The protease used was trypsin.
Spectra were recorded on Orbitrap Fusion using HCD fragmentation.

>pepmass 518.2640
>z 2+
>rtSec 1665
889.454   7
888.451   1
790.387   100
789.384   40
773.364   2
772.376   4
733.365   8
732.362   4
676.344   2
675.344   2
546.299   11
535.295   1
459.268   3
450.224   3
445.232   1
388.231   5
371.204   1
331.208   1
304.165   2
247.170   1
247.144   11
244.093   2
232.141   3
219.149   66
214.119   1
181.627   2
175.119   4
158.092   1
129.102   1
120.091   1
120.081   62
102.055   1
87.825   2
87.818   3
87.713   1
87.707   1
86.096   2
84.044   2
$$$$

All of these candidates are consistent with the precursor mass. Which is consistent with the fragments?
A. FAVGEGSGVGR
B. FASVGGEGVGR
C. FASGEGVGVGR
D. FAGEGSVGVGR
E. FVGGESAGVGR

FVGGESAGVGR, option E. Ion types: b and y; matched: 5 for A, 5 for B, 5 for C, 5 for D and 12 for E.

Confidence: 0.99
Peaks accounted for: [(84.044, "immonium E-18"), (102.055, "immonium E"), (120.081, "immonium F"), (158.092, "y1-17"), (175.119, "y1"), (214.119, "int VGG"), (219.149, "a2"), (232.141, "y2"), (244.093, "int GGE"), (247.144, "b2"), (304.165, "b3"), (331.208, "y3"), (371.204, "y4-17"), (388.231, "y4"), (459.268, "y5"), (546.299, "y6"), (675.344, "y7"), (732.362, "y8"), (789.384, "y9"), (888.451, "y10")]